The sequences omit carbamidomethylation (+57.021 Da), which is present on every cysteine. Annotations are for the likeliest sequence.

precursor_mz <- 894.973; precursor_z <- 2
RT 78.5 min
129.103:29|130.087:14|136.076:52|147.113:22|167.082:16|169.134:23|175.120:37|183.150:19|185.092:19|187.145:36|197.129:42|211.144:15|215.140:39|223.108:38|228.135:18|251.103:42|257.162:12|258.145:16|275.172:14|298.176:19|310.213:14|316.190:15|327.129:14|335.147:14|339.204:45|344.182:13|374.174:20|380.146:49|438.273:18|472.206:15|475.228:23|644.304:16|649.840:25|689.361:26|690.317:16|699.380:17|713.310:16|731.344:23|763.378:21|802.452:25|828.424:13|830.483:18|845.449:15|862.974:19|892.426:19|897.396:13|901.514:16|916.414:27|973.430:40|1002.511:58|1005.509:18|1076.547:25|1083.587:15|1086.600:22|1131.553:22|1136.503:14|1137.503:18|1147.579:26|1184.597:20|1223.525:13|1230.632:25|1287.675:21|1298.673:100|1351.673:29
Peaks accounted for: 129.103 y1-H2O | 130.087 y1-NH3 | 147.113 y1 | 169.134 a2 | 197.129 b2 | 257.162 y2-H2O | 258.145 y2-NH3 | 275.172 y2 | 310.213 b3 | 339.204 PLQ internal | 438.273 b4 | 699.380 y7-CH4SO | 763.378 y7 | 828.424 y8-CH4SO | 845.449 y16++ | 862.974 p-CH4SO++ | 892.426 y8 | 1005.509 y9 | 1076.547 y10 | 1083.587 b11 | 1147.579 y11 | 1230.632 b12 | 1287.675 y13-CH4SO | 1351.673 y13
Best candidate: VPLQGFAALEGM(ox)NGIQK
Conf.: 99%
Monoisotopic mass: 1787.9240 Da
Backbone bonds with an ion: 13 of 16
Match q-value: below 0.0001
Source protein: E3 ubiquitin-protein ligase HUWE1 (HUWE1, Q7Z6Z7)
Taxon: Homo sapiens
Neutral mass: 1787.931 Da
Residues the ladder does not order: G5-F6, N13-I15

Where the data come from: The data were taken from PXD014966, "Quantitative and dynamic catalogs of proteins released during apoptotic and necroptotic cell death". Organism: Homo sapiens. The study maps proteins released by human myeloid cells undergoing TNF-induced apoptosis or necroptosis using label-free proteomics in time-course experiments. These runs are total proteomes of cells treated with vehicle, a caspase inhibitor, or TNF plus a SMAC mimetic for 1 to 7 hours. Sample details: time: 3 h; method: label-free. The proteins were cleaved with trypsin. MS/MS fragmentation: HCD.